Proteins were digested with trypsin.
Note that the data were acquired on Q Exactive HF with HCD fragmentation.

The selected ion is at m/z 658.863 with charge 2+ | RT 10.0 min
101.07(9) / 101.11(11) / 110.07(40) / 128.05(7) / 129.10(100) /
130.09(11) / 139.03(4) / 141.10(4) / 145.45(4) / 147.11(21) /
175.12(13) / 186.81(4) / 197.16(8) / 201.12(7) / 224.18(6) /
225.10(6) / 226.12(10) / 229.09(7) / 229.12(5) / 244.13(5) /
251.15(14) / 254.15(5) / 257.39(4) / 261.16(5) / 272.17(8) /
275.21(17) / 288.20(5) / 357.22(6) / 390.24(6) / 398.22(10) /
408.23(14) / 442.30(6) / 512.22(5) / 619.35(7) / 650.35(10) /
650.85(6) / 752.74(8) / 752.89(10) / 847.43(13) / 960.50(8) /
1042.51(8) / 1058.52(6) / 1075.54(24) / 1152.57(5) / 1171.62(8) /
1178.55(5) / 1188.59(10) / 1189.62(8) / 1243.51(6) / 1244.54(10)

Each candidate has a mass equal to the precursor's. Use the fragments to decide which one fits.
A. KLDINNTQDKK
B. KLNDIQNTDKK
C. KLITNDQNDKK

(A)

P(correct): 99%
Peak assignments: 129.10 y1-H2O, 1075.54 y9, 147.11 y1, 275.21 y2, 847.43 y7, 101.11 a1, 130.09 y1-NH3, 650.35 p-NH3 2+, 101.07 Q immonium, 1042.51 b9, 960.50 y8, 619.35 y5, 357.22 b3, 1058.52 y9-NH3, 224.18 b2-H2O, 390.24 y3